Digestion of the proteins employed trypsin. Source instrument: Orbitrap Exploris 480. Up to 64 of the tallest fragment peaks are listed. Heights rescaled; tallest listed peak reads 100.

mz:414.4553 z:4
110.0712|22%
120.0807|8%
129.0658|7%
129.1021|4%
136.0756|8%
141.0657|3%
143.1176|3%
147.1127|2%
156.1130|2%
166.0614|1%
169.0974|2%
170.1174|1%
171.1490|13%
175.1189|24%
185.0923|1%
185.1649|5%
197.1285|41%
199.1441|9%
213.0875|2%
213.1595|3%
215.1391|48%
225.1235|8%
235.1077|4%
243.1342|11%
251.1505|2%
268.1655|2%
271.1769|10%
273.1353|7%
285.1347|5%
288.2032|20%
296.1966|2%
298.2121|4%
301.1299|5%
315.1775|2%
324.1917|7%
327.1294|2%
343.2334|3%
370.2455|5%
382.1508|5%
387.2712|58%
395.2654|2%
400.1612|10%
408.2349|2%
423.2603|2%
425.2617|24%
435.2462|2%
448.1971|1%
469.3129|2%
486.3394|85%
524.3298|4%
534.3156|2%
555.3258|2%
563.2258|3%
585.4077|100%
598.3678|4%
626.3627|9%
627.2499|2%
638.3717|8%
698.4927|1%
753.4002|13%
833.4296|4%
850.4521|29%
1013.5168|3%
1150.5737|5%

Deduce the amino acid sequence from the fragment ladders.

In neutral form, the 4+ precursor at m/z 414.4553 has a mass of 1653.792 Da.

Starting from water plus a proton (19.018), the y series reads from the C-terminus:
y1 175.1189: +156.1011 = R
y2 288.2032: +113.0843 = L/I
y3 425.2617: +137.0585 = H
y4 524.3298: +99.0681 = V
y5 638.3717: +114.0419 = N
y6 753.4002: +115.0285 = D
y7 850.4521: +97.0519 = P
y8 1013.5168: +163.0647 = Y
y9 1150.5737: +137.0569 = H
From the last y ion up to MH+: 504.23 = an unassigned stretch

The steps fix (504.23 Da)HYPDNVHLR, where a mass stands for residues that they leave open. L is written for L/I.

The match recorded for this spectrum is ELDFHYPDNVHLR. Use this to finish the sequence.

504.23 Da is ELDF, whose residues add up to 504.222.
Calculated mass 1653.790 Da; observed 1653.792 Da.

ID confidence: 0.99
Peak assignments: H immonium 110.0712 | F immonium 120.0807 | Y immonium 136.0756 | y1 175.1189 | a2 215.1391 | b2-H2O 225.1235 | b2 243.1342 | y2-NH3 271.1769 | y2 288.2032 | int PDN 327.1294 | int DFH 400.1612 | y3-NH3 408.2349 | y3 425.2617 | int FHY 448.1971 | y4 524.3298 | int DFHY 563.2258 | y5 638.3717 | y6 753.4002 | y7-NH3 833.4296 | y7 850.4521 | y8 1013.5168 | y9 1150.5737